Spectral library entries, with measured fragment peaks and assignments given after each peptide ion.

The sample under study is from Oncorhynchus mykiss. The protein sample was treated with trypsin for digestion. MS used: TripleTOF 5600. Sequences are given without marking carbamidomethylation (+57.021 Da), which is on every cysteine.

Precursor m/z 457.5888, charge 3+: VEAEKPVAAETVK
• 201.122 276 [a2]
• 204.140 54
• 205.073 54
• 229.118 359 [b2]
• 240.134 186
• 246.188 54
• 256.148 54
• 258.149 136
• 268.165 110 [int(PVA)]
• 347.224 82 [y3]
• 360.664 109
• 361.161 136
• 439.134 109
• 471.785 164 [y9++]
• 569.283 190
• 571.825 921 [y11++]
• 577.810 219
• 587.301 110
• 618.315 140
• 618.367 277
• 628.343 163
• 636.344 666 [y12++]
• 650.351 109
• 717.410 109 [y7]
• 721.343 56
• 755.471 56
• 763.340 83
• 796.432 166
• 798.428 54
• 800.422 136
• 801.410 54
• 812.421 54
• 814.473 1000 [y8]
• 827.358 54
• 839.465 54
• 907.455 82
• 927.399 82
• 942.570 109 [y9]
• 1026.519 56
• 1253.651 137 [y12-H2O]
How sure: near certain, 99%

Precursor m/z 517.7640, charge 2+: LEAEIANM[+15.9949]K
• 201.082 67
• 201.143 90
• 204.122 45
• 212.116 45
• 215.139 408 [a2]
• 217.098 67
• 228.136 182
• 240.113 67
• 243.136 385 [b2]
• 294.149 113 [y2]
• 314.174 158 [b3]
• 409.234 67
• 415.218 156 [a4]
• 425.204 68 [b4-H2O]
• 443.211 135 [b4]
• 479.237 202 [y4]
• 508.753 113 [p-H2O++]
• 528.316 114 [y5-CH4SO]
• 549.294 67
• 577.282 78
• 592.310 270 [y5]
• 593.302 89
• 605.322 67
• 605.812 67
• 657.359 67 [y6-CH4SO]
• 662.348 156
• 721.347 181 [y6]
• 721.391 90
• 728.392 202 [y7-CH4SO]
• 770.864 67
• 789.430 68
• 790.369 67
• 792.397 1000 [y7]
• 825.419 89
• 826.404 111
• 847.399 45
• 857.430 113
• 921.417 181 [y8]
• 922.435 45
• 983.498 111
How sure: near certain, 99%

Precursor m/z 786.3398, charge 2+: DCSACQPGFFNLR
• 212.109 75
• 228.132 75
• 254.075 151
• 272.089 177
• 276.064 176 [b2]
• 330.136 75
• 345.087 102 [b3-H2O]
• 345.229 75
• 378.139 75
• 402.248 100 [y3]
• 416.124 201 [b4-H2O]
• 428.260 75
• 434.122 75
• 475.241 75
• 493.218 75
• 500.251 75
• 520.195 75
• 549.315 228 [y4]
• 568.287 90
• 591.302 75
• 628.335 511
• 631.232 75
• 670.312 75
• 722.372 304
• 768.876 75
• 791.398 332
• 802.345 75
• 819.398 75
• 850.453 1000 [y7]
• 918.506 145
• 923.443 125
• 961.490 226 [y8-NH3]
• 978.525 226 [y8]
• 1023.480 100
• 1044.582 201
• 1138.541 338 [y9]
• 1209.591 151 [y10]
• 1296.624 187 [y11]
• 1325.586 100
• 1345.698 125
How sure: near certain, 99%

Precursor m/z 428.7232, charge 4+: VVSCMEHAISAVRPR
• 201.125 76
• 209.100 76
• 213.032 153
• 216.096 101
• 218.154 76
• 248.069 356 [int(SC)]
• 249.098 76
• 249.155 127
• 267.105 179
• 288.103 126
• 341.025 291
• 392.819 151
• 398.143 128
• 399.748 127 [y7++]
• 414.266 872
• 476.237 228 [y12+++]
• 499.251 126
• 505.908 152
• 524.219 127
• 527.366 177
• 559.314 101 [y10-H2O++]
• 568.325 487 [y10++]
• 585.293 101
• 612.291 101
• 634.348 54
• 640.460 77
• 642.337 77
• 685.407 270 [y6]
• 743.446 126
• 757.359 126 [y13++]
• 757.871 77
• 781.478 76 [y7-NH3]
• 798.519 152
• 799.487 77
• 852.510 102 [y8-NH3]
• 869.536 76 [y8]
• 1006.587 232 [y9]
• 1266.677 458 [y11]
• 1513.736 1000 [y13]
• 1612.814 291 [y14]
How sure: near certain, 99%

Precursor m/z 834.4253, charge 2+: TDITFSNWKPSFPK
• 217.083 202 [b2]
• 221.121 92
• 229.122 73
• 244.166 795 [y2]
• 302.171 110 [a3]
• 312.155 109 [b3-H2O]
• 314.157 149
• 330.165 202 [b3]
• 332.151 92
• 388.184 75
• 391.228 111 [y3]
• 395.188 73
• 413.203 228 [b4-H2O]
• 431.214 295 [b4]
• 460.255 166 [y4-H2O]
• 478.273 91 [y4]
• 507.249 127
• 557.325 110
• 575.317 1000 [y5]
• 576.336 109
• 578.285 73 [b5]
• 626.300 129
• 636.270 74
• 646.301 89
• 669.849 183 [y11++]
• 703.419 256 [y6]
• 743.323 73
• 760.384 115
• 812.420 92
• 847.409 129
• 855.420 73
• 889.503 203 [y7]
• 965.422 147 [b8]
• 1003.532 128 [y8]
• 1090.559 703 [y9]
• 1095.528 109
• 1237.634 443 [y10]
• 1326.657 74
• 1338.687 609 [y11]
• 1339.655 93
How sure: near certain, 99%